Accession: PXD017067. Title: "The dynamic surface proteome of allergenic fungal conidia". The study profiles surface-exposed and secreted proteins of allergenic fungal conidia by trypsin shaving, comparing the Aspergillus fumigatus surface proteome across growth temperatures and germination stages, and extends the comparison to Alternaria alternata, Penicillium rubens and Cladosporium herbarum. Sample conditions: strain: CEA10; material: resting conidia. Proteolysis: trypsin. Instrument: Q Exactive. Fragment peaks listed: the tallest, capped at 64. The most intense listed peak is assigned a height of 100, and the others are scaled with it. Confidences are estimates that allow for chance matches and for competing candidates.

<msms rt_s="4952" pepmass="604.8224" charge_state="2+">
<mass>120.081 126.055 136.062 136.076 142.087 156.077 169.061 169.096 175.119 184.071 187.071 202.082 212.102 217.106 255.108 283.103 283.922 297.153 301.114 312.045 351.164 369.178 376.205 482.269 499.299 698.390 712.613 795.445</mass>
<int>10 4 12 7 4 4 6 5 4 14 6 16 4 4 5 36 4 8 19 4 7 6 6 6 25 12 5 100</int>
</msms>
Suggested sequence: (ac)-GSNLPAQPNLR (0.99)
Mods: acetylation on the N-terminus
Elemental formula: C51H85N17O17
Precursor mass error: -0.6 ppm
Intensity explained: 76%
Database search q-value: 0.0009
Neutral mass: 1207.630 Da
Ions assigned: y7 at 795.445, b3-H2O at 283.103, y4 at 499.299, b3 at 301.114, int. SN at 202.082, int. SN-H2O at 184.071, y6 at 698.390, int. PAQ at 297.153, b2-H2O at 169.061, y4-NH3 at 482.269, b2 at 187.071, int. PA at 169.096, int. PN at 212.102, y1 at 175.119